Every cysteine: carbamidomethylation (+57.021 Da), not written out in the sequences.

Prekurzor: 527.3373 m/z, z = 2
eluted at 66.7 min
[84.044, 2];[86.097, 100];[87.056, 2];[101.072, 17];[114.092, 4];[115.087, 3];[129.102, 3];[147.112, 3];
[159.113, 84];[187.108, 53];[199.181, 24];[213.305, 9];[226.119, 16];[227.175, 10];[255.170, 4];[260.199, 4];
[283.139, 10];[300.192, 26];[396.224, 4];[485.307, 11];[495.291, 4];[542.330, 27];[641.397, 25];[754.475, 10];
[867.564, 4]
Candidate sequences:
  SVIIVGPQLK, probability 99%
Modified residues: none
Calculated mass: 1052.6594 Da
Error: +0.6 ppm
Bond coverage: 7 of 9
Neutral mass: 1052.660 Da
Peak annotations:
y1 147.11
y2 260.20
y4 485.31
y5 542.33
y6 641.40
y7 754.48
y8 867.56
b2 187.11
b3 300.19
y1-H2O 129.10
a2 159.11
int(II-CO) 199.18
int(PQ) 226.12
int(II) 227.18
int(GPQ) 283.14
int(GPQL) 396.22
Q-NH3 immonium 84.04
L/I immonium 86.10
Q immonium 101.07

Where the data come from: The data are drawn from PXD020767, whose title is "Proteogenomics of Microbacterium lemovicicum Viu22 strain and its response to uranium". The sample analysed here came from Microbacterium sp. LEw-1055. Sample conditions: strain: Viu22. Proteins were proteolysed with trypsin. Recorded on Q Exactive HF.